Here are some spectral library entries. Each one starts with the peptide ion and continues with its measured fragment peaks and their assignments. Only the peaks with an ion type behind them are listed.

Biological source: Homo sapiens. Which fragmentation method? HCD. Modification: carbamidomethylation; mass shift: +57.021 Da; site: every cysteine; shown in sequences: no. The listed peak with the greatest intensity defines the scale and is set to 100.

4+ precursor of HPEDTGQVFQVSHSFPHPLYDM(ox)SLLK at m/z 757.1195
mz: 110.071, int: 100 "imm H";
mz: 120.081, int: 90 "imm F";
mz: 129.102, int: 22 "y(1)-H2O";
mz: 130.086, int: 25 "y(1)-NH3";
mz: 136.076, int: 11 "imm Y";
mz: 147.113, int: 30 "y(1)";
mz: 183.150, int: 31 "internal-PL-CO";
mz: 186.087, int: 13 "internal-GQ";
mz: 207.124, int: 26 "a(2)";
mz: 211.144, int: 22 "internal-PL";
mz: 217.082, int: 13 "internal-DT";
mz: 225.099, int: 26 "internal-SH";
mz: 235.119, int: 67 "b(2)";
mz: 260.197, int: 23 "y(2)";
mz: 276.133, int: 23 "internal-FQ";
mz: 342.130, int: 18 "internal-PED";
mz: 346.151, int: 11 "b(3)-H2O";
mz: 364.161, int: 12 "b(3)";
mz: 460.313, int: 13 "y(4)";
mz: 489.236, int: 12 "internal-PLYD";
mz: 516.293, int: 15 "y(9)-CH4SO^2+";
mz: 543.351, int: 15 "y(5)-CH4SO";
mz: 548.292, int: 34 "y(9)^2+";
mz: 607.349, int: 14 "y(5)";
mz: 628.258, int: 13 "internal-PEDTGQ";
mz: 637.259, int: 14 "b(6)";
mz: 747.305, int: 17 "b(7)-H2O";
mz: 752.857, int: 12 "prec-NH3^4+";
mz: 765.317, int: 76 "b(7)";
mz: 839.885, int: 15 "b(15)-H2O^2+";
mz: 846.379, int: 20 "b(8)-H2O";
mz: 862.441, int: 12 "y(15)-CH4SO^2+";
mz: 864.389, int: 56 "b(8)";
mz: 885.441, int: 42 "y(7)";
mz: 894.442, int: 29 "y(15)^2+";
mz: 965.946, int: 16 "b(17)^2+";
mz: 998.525, int: 22 "y(8)";
mz: 1011.456, int: 18 "b(9)";
mz: 1031.575, int: 38 "y(9)-CH4SO";
mz: 1095.578, int: 33 "y(9)";
mz: 1139.516, int: 15 "b(10)";
mz: 1265.699, int: 15 "y(11)-CH4SO";
mz: 1329.685, int: 25 "y(11)"
Probability: 99%